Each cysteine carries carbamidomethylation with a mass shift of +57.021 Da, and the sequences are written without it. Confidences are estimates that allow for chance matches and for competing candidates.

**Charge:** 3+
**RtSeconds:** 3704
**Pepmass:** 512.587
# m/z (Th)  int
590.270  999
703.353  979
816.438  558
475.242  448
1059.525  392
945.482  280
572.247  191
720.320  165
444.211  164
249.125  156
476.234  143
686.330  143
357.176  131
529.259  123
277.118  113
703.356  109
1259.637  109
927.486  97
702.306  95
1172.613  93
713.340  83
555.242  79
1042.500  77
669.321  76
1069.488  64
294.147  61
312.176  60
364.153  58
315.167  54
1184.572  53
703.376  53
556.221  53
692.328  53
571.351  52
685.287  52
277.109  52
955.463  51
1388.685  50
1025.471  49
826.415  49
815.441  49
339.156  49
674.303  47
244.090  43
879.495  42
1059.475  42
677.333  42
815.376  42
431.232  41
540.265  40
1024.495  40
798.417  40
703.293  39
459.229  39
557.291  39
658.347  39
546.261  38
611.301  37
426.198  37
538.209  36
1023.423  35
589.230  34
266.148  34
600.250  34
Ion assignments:
y2 +HR	312.18
y3 +Y	475.24
y4 +D	590.27
y5 +I	703.35
y6 +L	816.44
y7 +E	945.48
y8 +N	1059.53
y9 +I	1172.61
y10 +S	1259.64
y11 +E	1388.69
b2 +FE	277.12
b3 +S	364.15
b6 +INE	720.32
y5-NH3	686.33
y8-NH3	1042.50
b4-H2O	459.23
b6-H2O	702.31
b6-NH3	703.29
a2	249.13
a6	692.33
SIN internal	315.17
INE internal	357.18
ESIN internal	444.21
Rank 1: FESINELIDYHR (99%)
Modified residues: none | Theoretical neutral mass: 1534.7416 Da | Explained intensity: 69% | Cleavages seen: 10 of 11 | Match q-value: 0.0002 | Measured neutral mass: 1534.739 Da

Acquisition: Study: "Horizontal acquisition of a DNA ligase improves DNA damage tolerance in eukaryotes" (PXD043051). The biological material was derived from Adineta vaga. The sample: material: whole animal soluble protein extract. Proteolysis: trypsin. Tandem mass spectra were obtained on timsTOF Pro.